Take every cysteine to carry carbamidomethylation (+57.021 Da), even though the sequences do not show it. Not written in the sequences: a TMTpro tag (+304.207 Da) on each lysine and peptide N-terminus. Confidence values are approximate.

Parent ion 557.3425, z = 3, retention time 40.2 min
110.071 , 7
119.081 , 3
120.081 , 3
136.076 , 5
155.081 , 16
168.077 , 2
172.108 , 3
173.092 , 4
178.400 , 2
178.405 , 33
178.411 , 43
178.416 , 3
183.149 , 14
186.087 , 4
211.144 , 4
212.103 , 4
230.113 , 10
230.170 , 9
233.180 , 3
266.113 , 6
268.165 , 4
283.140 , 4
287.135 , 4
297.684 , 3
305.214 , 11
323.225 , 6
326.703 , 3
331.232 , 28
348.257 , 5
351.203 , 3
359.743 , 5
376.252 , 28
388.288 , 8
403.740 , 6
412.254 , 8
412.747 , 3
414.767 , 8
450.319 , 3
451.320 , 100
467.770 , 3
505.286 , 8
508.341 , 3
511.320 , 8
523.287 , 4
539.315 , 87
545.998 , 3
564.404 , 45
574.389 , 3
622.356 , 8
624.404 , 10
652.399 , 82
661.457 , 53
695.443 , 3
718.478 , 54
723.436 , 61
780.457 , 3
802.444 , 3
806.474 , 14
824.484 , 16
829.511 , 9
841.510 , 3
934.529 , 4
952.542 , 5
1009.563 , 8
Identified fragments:
136.076	Y immonium
155.081	internal-GP
173.092	internal-AT
183.149	internal-PL-28
186.087	internal-QG
211.144	internal-PL
212.103	internal-TQ-18
230.113	internal-TQ
268.165	internal-GPL
283.140	internal-QGP
287.135	internal-TQG
305.214	cleaved tag
331.232	y3^2
348.257	a1
359.743	y4^2
376.252	b1
451.320	y1
511.320	a2
539.315	b2
564.404	y2
624.404	a3
652.399	b3
661.457	y3
695.443	a4
718.478	y4
723.436	b4
806.474	b5-18
824.484	b5
829.511	y5-17
934.529	b6-18
952.542	b6
1009.563	b7
Proposed sequence: AYIATQGPLK 0.99
Mods: only the fixed ones; Monoisotopic mass: 1669.0060 Da; Precursor error: -0.2 ppm; Stretches of unproven order: none

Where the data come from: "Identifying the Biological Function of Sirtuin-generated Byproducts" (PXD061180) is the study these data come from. Derived from Homo sapiens. Proteolytic enzyme: trypsin. Fragmentation: HCD; instrument: Orbitrap Fusion Lumos.